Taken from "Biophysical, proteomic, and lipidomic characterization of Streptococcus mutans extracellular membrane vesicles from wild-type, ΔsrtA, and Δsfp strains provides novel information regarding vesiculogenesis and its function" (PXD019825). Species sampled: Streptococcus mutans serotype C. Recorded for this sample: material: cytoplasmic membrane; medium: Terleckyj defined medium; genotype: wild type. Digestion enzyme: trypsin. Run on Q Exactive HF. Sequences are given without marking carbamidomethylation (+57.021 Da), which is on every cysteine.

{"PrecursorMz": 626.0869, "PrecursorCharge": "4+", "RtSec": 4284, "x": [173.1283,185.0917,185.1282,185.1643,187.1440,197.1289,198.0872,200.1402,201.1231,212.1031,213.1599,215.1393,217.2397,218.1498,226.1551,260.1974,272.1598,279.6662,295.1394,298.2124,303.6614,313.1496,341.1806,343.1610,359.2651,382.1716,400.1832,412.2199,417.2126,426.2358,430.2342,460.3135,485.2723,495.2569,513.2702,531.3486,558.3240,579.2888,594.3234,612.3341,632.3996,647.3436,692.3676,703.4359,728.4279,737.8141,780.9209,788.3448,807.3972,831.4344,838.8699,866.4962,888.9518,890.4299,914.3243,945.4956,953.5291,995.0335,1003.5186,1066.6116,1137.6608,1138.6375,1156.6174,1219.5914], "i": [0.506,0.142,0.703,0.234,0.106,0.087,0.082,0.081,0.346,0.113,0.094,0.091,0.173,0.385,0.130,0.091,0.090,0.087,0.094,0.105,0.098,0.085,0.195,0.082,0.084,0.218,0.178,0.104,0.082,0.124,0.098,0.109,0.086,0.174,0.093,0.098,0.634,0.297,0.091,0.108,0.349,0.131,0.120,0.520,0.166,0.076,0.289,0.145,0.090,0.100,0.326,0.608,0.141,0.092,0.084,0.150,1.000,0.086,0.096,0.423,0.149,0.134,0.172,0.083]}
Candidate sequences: {"SPNTIVLDTPVAHAEDLGLPKDAK": "99%"}
Modified residues: none; Formula: C110H181N29O37; Monoisotopic mass: 2500.3173 Da; Precursor error: +0.5 ppm; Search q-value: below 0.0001; Source protein: phosphoenolpyruvate carboxykinase (ATP) (IGS65_001645, A0AAX1K3W5); Position in protein: 51-74; Order not fixed by the main ion series: S1-P2, N3-T4, D8-T9, P10-A12, A14-L17, G18-L19, P20-D22, A23-K24
Ion assignments: 218.15 is y2, 558.32 is y5, 279.67 is y5²⁺, 728.43 is y7, 1156.62 is y11, 647.34 is y12²⁺, 780.92 is y15²⁺, 888.95 is y17²⁺, 945.50 is y18²⁺, 995.03 is y19²⁺, 185.09 is b2, 400.18 is b4, 513.27 is b5, 612.33 is b6, 200.14 is y2-H2O, 201.12 is y2-NH3, 382.17 is b4-H2O, 495.26 is b5-H2O, 594.32 is b6-H2O, 485.27 is a5, 295.14 is PNT-H2O internal, 313.15 is PNT internal, 341.18 is PKD internal, 412.22 is PKDA internal, 426.24 is PNTI internal
Probable second peptide in the scan: LALSYATATVLK [z=2] - 185.13 is b2, 260.20 is y2, 298.21 is b3, 359.27 is y3, 460.31 is y4, 531.35 is y5, 632.40 is y6, 703.44 is y7, 866.50 is y8, 953.53 is y9, 1066.61 is y10